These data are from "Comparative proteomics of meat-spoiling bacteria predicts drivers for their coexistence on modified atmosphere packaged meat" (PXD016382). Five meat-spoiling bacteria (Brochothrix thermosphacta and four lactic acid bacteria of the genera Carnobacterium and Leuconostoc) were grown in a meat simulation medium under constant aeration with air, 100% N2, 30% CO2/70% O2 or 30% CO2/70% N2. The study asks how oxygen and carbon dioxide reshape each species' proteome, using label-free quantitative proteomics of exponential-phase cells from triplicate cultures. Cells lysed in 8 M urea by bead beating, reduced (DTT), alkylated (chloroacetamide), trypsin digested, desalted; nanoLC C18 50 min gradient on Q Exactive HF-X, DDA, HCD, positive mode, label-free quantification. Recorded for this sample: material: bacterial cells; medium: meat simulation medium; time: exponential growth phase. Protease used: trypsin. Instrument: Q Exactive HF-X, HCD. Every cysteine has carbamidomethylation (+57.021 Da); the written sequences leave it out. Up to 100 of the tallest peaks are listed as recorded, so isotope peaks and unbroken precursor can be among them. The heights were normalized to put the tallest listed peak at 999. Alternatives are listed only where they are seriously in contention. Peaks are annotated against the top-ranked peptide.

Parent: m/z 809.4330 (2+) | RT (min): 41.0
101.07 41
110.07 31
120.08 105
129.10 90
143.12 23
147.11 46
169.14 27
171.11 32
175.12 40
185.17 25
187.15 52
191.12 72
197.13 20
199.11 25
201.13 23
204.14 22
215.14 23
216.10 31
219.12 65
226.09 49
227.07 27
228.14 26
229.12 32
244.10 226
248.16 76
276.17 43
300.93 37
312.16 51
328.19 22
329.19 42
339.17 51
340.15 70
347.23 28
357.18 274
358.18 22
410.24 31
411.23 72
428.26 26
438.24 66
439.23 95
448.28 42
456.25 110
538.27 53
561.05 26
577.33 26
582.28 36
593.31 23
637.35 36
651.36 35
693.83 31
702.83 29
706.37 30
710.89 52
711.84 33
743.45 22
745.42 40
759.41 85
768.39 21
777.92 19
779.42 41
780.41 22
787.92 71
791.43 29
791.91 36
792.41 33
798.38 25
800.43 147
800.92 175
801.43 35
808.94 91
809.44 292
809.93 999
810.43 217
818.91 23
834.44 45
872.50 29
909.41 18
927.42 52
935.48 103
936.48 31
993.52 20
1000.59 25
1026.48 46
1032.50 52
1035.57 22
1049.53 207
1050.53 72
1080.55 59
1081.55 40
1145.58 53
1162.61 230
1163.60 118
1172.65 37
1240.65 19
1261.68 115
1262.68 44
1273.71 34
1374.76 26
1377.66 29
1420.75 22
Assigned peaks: 101.07: a1+; 129.10: y1-H2O+; 147.11: y1+; 201.13: internal TV; 216.10: a2+; 226.09: b2-H2O+; 227.07: b2-NH3+; 228.14: internal LN; 229.12: internal DI; 244.10: b2+; 248.16: y2+; 328.19: internal DIV; 329.19: a3+; 339.17: b3-H2O+; 340.15: b3-NH3+; 347.23: y3+; 357.18: b3+; 358.18: b3+ isotope; 428.26: a4+; 438.24: b4-H2O+; 439.23: b4-NH3+; 448.28: y4+; 456.25: b4+; 577.33: y5+; 706.37: y6+; 800.43: p-H2O++; 800.92: p-NH3++; 801.43: p-NH3++ isotope; 809.44: p++; 834.44: y7+; 935.48: y8+; 936.48: y8+ isotope; 1032.50: y9-NH3+; 1049.53: y9+; 1050.53: y9+ isotope; 1145.58: y10-NH3+; 1162.61: y10+; 1261.68: y11+; 1262.68: y11+ isotope; 1374.76: y12+
Candidates:
1. QDIVLNTQEETVTK 99%
Modified residues: none | Calculated monoisotopic mass: 1616.8257 Da | Precursor mass error: +15.9 ppm | Observed mass: 1616.851 Da | Stretches of unproven order: Q1-D2
Likely co-fragmented peptide: TPFTGDKEAVVEAVR [z=2] - 175.12: y1+; 199.11: b2+; 743.45: y7+; 872.50: y8+; 1000.59: y9+; 1172.65: y11+